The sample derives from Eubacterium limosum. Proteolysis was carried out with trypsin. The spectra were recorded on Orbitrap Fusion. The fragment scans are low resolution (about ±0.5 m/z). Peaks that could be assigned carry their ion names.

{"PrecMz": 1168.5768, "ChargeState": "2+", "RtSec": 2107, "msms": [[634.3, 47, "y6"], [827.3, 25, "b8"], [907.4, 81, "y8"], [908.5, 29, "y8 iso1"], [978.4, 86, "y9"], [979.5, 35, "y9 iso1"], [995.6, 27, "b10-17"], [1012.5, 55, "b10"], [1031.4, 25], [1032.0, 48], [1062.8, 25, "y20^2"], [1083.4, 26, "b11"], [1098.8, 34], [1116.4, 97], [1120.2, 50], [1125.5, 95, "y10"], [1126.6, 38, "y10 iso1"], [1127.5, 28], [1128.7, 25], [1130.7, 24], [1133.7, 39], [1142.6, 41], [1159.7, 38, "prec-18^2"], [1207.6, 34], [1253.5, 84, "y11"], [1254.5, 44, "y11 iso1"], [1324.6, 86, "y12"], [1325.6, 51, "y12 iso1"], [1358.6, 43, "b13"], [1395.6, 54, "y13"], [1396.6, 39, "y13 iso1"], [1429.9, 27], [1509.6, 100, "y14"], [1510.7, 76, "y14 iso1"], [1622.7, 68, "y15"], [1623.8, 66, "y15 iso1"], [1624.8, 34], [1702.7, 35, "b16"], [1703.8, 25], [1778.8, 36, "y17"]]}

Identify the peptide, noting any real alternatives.
VITEDGVLNAAQFAC(cam)LSEAAEK 0.99

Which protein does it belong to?
(4Fe-4S)-binding protein (B2M23_04635, A0AAC9QSI0), residues 29 to 50 (other genes whose proteins hold it: 1).

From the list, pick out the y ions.
y6, y8, y9, y10, y11, y12, y13, y14, y15, y17 and y20.

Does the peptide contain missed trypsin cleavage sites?
No.

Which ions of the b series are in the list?
b8, b10, b11, b13 and b16.